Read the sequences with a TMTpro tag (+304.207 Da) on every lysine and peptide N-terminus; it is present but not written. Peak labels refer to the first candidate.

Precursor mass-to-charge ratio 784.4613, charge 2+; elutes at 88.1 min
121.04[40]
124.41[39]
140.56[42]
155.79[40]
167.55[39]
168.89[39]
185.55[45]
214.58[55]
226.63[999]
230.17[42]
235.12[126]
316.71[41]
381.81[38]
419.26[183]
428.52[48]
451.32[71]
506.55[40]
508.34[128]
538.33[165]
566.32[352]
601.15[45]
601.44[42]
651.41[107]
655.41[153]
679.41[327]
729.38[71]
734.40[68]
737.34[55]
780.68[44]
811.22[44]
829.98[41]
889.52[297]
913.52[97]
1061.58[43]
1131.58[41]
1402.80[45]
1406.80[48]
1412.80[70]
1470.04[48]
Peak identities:
566.32  b_2
679.41  b_3
889.52  y_5
419.26  b_1
538.33  a_2
655.41  y_3
508.34  y_2
235.12  int. PH
651.41  a_3
913.52  b_5
451.32  y_1
Best hit: NFLPHFGK
Certainty: confident
Calculated mass: 1566.9168 Da
Error: -5.6 ppm
Matched intensity: 47%
Bond coverage: 6 of 7
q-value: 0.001
Source protein: AMP deaminase 1 (Ampd1, Q3V1D3)
Protein positions: 468-475
Observed mass: 1566.908 Da
Order taken from the database: P4-H5

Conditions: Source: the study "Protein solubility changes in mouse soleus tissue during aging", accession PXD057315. Material from Mus musculus was analysed. Conditions of this sample: run type: fraction series; material: soleus muscle; fraction: 42. Cleaved with trypsin. The mass spectrometer used was Orbitrap Exploris 480, with HCD as the fragmentation method.